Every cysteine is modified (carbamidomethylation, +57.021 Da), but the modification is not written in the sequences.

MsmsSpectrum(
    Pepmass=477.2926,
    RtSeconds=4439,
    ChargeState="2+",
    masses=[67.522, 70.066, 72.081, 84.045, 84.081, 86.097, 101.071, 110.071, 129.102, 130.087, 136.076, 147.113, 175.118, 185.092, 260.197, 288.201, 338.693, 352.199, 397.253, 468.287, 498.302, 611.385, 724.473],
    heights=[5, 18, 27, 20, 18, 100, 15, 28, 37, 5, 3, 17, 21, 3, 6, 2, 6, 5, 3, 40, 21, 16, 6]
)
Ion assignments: 84.045 = Q-NH3 immonium, 84.081 = K-NH3 immonium, 86.097 = L/I immonium, 101.071 = a1, 110.071 = H immonium, 129.102 = y1-H2O, 130.087 = y1-NH3, 147.113 = y1, 260.197 = y2, 338.693 = b6-H2O²⁺, 352.199 = internal-LTH, 397.253 = y3, 468.287 = prec-H2O²⁺, 498.302 = y4, 611.385 = y5, 724.473 = y6
Ranking:
- QTLLTHLK, 0.95
- VDKLTHLK, 0.05
PTMs: none
Chemical formula: C43H76N12O12
Error: +0.1 ppm
Share of listed intensity explained: 81%
Backbone bonds with an ion: 6 of 7
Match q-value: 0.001
Protein match: Translation initiation factor IF-2 (infB, Q88DV7)
Protein positions: 44-51
Protein's organism: Pseudomonas putida
Precursor neutral mass: 952.571 Da
Order not shown by the fragments: Q1-T2

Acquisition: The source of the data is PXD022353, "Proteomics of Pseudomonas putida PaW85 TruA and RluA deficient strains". Taxon: Pseudomonas putida KT2440. The sample: strain: PaW85 (KT2440 isogenic); material: whole cells; genotype: wild type; medium: M9 glucose + casamino acids; time: mid-log phase. Proteins were digested with trypsin. Data were collected on LTQ Orbitrap XL.